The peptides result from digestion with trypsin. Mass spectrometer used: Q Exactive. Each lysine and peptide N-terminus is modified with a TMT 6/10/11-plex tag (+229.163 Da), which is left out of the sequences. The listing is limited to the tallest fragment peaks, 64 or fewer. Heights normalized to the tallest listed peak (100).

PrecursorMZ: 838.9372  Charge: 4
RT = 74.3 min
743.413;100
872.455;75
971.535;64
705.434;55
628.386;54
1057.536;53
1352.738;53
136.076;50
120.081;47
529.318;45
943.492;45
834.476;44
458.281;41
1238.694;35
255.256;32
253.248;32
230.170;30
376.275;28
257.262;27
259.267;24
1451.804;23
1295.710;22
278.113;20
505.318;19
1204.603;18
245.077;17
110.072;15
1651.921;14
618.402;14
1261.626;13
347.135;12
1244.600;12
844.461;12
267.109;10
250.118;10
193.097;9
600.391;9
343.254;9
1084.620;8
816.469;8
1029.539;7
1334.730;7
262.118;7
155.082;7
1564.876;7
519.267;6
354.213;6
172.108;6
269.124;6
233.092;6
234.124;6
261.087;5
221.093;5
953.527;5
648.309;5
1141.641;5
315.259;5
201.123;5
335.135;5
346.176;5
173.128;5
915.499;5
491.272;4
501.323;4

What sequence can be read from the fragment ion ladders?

Precursor (4+) at m/z 838.9372: neutral mass 3351.720 Da.

In the y series, reading runs from the C-terminus and begins at water plus a proton (19.018):
y1 376.275: +357.257 = K(+229.16)
y2 505.318: +129.043 = E
y3 618.402: +113.084 = L/I
y4 705.434: +87.032 = S
y5 834.476: +129.042 = E
y6 971.535: +137.059 = H
y7 1084.620: +113.085 = L/I
y8 1141.641: +57.021 = G
y9 1238.694: +97.053 = P
y10 1295.710: +57.016 = G
y11 1352.738: +57.028 = G
y12 1451.804: +99.066 = V
y13 1564.876: +113.072 = L/I
y14 1651.921: +87.045 = S
Interval from the last y ion to the full peptide (MH+): 1700.81 = a stretch of undetermined residues

b series, N-terminal residue first, counted from a proton (1.007):
b1 343.254: +342.247 = L/I with the terminal +229.16
b2 458.281: +115.027 = D
b3 529.318: +71.037 = A
b4 628.386: +99.068 = V
b5 743.413: +115.027 = D
b6 872.455: +129.042 = E
b7 943.492: +71.037 = A
b8 1057.536: +114.044 = N
b9 1204.603: +147.067 = F
b10 1261.626: +57.023 = G

b 1261.626 plus y 1651.921 differs from the neutral mass plus two protons by 440.19 = a stretch of undetermined residues

From these steps alone: LDAVDEANFG<gap 440.19>SLVGGPGLHESLEK. L stands for leucine or isoleucine, which have the same mass.

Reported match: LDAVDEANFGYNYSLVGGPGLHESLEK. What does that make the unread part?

440.19: YNY, 440.170 by calculation
Whole peptide: calculated 3351.703 Da, measured 3351.720.

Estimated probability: 99%
Fragment assignments: 743.413 b5, 872.455 b6, 971.535 y6, 705.434 y4, 628.386 b4, 1057.536 b8, 1352.738 y11, 136.076 immonium Y, 120.081 immonium F, 529.318 b3, 943.492 b7, 834.476 y5, 458.281 b2, 1238.694 y9, 230.170 whole tag, 376.275 y1, 1451.804 y12, 1295.710 y10, 278.113 int YN, 505.318 y2, 1204.603 b9, 245.077 int DE, 110.072 immonium H, 1651.921 y14, 618.402 y3, 1261.626 b10, 1244.600 b10-NH3, 844.461 a6, 267.109 int HE, 250.118 int YN-CO, 193.097 int GY-CO, 600.391 y3-H2O, 343.254 b1, 1084.620 y7, 816.469 y5-H2O, 1029.539 a8, 1334.730 y11-H2O, 262.118 int NF, 155.082 int GP, 1564.876 y13, 269.124 int GGPG, 234.124 int NF-CO, 221.093 int GY, 953.527 y6-H2O, 1141.641 y8, 315.259 a1, 201.123 int SL, 335.135 int GYN, 173.128 int SL-CO, 915.499 a7, 501.323 a3